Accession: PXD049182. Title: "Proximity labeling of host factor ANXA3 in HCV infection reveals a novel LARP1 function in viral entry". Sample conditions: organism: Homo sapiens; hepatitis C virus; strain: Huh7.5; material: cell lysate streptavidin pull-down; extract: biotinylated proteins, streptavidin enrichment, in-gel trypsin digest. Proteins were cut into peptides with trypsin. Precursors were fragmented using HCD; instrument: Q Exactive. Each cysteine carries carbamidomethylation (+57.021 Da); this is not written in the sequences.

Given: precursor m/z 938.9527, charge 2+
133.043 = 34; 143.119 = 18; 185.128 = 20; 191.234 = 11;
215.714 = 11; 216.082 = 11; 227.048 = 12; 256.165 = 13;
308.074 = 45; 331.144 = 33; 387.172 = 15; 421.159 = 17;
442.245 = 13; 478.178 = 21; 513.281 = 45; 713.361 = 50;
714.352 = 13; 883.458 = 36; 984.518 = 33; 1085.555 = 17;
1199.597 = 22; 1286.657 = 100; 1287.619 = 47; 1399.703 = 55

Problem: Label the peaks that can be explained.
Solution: 185.128: y1, 256.165: y2, 442.245: y3, 513.281: y4, 713.361: y6, 883.458: y8, 984.518: y9, 1085.555: y10, 1199.597: y11, 1286.657: y12, 1399.703: y13, 331.144: b3, 478.178: b4, 143.119: a2, 308.074: int CM(ox), 421.159: int CM(ox)L, 133.043: imm C(cam)

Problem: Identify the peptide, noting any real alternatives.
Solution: AVCM(ox)LSNTTAVAEAWAR(+10)
Reliability: 99%
Alternatives: nothing close

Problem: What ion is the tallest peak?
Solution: The peak at m/z 1286.657 is y12: the last 12 residues (SNTTAVAEAWAR), charge 1+.

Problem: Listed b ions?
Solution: b3 and b4.

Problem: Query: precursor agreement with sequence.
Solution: Using the theoretical m/z of 938.9496, one obtains an error of +3.3 ppm.

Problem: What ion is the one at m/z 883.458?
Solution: The ion at m/z 883.458 is y8, corresponding to the last 8 residues (AVAEAWAR), charge 1+.